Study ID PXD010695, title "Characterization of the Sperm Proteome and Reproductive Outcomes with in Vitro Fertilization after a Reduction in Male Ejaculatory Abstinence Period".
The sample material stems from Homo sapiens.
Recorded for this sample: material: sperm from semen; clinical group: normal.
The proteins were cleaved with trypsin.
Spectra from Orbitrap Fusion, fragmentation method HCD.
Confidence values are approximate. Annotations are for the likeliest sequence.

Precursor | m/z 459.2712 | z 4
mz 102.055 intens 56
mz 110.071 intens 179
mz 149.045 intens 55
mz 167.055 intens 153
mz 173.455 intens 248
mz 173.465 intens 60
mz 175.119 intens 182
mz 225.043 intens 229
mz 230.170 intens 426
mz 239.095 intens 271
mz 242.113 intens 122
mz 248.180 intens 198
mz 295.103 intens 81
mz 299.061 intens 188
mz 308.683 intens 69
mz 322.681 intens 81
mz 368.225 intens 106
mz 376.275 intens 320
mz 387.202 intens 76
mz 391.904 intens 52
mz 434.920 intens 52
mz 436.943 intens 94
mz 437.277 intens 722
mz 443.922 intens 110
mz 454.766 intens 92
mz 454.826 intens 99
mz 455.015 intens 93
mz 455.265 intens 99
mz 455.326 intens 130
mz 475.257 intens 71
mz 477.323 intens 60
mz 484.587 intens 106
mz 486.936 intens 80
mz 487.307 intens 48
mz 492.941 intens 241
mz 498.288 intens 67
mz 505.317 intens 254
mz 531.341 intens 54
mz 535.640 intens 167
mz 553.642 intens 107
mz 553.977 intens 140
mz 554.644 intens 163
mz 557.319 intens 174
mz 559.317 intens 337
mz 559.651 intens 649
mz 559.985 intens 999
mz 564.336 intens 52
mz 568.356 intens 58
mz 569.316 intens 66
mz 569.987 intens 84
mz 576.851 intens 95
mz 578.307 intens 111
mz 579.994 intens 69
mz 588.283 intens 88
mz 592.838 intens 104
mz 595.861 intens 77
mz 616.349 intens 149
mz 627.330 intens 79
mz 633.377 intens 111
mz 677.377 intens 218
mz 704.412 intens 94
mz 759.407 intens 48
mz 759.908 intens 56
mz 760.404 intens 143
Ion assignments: imm. E = 102.06 | cleaved tag = 230.17 | b3++ = 322.68 | y1+ = 376.28 | b4++ = 387.20 | b7+++ = 443.92 | precursor-H2O++++ = 454.77 | precursor-NH3++++ = 455.02 | precursor-NH3++++ M+1 = 455.27 | b8+++ = 486.94 | y2-H2O+ = 487.31 | b2-NH3+ = 498.29 | y2+ = 505.32 | y5++ = 531.34 | b5-NH3++ = 557.32 | b6-NH3++ = 592.84 | y6++ = 595.86 | y3-NH3+ = 616.35 | b3-NH3+ = 627.33 | y3+ = 633.38 | y4+ = 704.41
Putative peptide: [TMT6plex]-REEEK[TMT6plex]AQEK[TMT6plex]
Estimated confidence: near certain
PTMs: a TMT 6/10/11-plex tag on the N-terminus, a TMT 6/10/11-plex tag on K5 and a TMT 6/10/11-plex tag on K9; Formula: C70[13C]12H139N18[15N]3O25; Calculated monoisotopic mass: 1833.0565 Da; Explained intensity: 26%; Source protein: Cilia- and flagella-associated protein 53 (CFAP53, Q96M91); Protein positions: 350-358; Taxon: Homo sapiens; Precursor neutral mass: 1833.056 Da